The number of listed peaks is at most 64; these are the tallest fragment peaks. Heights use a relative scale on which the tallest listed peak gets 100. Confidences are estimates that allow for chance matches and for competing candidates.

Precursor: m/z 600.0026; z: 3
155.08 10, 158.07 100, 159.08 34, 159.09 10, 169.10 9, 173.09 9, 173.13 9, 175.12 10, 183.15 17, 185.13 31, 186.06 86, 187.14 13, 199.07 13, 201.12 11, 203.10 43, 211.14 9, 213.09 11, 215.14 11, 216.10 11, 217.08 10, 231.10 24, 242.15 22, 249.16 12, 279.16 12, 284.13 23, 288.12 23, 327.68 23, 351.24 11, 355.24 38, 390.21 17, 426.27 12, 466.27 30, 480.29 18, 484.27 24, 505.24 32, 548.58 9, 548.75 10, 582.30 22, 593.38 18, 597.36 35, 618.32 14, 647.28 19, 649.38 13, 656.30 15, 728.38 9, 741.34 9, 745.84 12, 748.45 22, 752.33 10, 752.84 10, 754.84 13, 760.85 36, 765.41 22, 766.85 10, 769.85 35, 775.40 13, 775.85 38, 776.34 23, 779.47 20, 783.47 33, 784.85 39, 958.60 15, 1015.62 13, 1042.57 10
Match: SAELPDAVGPIVQLQEK(+4)
Match confidence: weak, 50%
Precursor neutral mass: 1796.986 Da
Fragment assignments:
b2 159.08
b3 288.12
y6 748.45
y8 958.60
y5 649.38
y9 1015.62

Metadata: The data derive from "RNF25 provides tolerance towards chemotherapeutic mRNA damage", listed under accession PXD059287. Species of origin: Homo sapiens. Recorded for this sample: strain: HAP1; material: cells; dose: 5 µM; time: 4 hours; extract: diGly (ubiquitin remnant) peptide enrichment. The digest was prepared with trypsin. MS2 spectra: HCD, acquired on Q Exactive Plus.